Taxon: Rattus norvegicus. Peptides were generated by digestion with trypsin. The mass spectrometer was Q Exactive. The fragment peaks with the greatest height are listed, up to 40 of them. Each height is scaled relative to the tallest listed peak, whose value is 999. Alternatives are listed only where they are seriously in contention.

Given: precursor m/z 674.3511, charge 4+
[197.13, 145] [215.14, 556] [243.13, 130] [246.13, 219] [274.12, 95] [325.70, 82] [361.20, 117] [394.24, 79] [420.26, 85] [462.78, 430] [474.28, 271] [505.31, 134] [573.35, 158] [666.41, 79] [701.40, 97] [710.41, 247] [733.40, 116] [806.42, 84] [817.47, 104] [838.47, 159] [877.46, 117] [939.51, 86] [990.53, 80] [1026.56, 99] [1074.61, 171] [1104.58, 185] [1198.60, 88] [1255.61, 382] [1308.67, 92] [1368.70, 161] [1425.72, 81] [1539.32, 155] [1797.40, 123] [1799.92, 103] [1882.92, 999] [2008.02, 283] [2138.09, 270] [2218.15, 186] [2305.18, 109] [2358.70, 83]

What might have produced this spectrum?
#1 ELFSPLHALNFGIGGDSTQHVLWR | 99%

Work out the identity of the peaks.
a2 at 215.14 | b2 at 243.13 | y2 at 361.20 | y3 at 474.28 | y4 at 573.35 | y5 at 710.41 | b7-H2O at 806.42 | y6 at 838.47 | b8-H2O at 877.46 | y7 at 939.51 | b9-H2O at 990.53 | y8 at 1026.56 | b10-H2O at 1104.58 | y10 at 1198.60 | y11 at 1255.61 | b12-H2O at 1308.67 | y12 at 1368.70 | y13 at 1425.72 | y16 at 1799.92 | y18 at 2008.02 | y20 at 2218.15 | y21 at 2305.18

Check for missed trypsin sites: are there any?
There are none.

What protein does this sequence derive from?
Platelet-activating factor acetylhydrolase IB subunit alpha1 (Pafah1b3, O35263), residues 61 to 84.

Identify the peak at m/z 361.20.
The identity of the m/z 361.20 peak is y2: the last 2 residues (WR), charge 1+.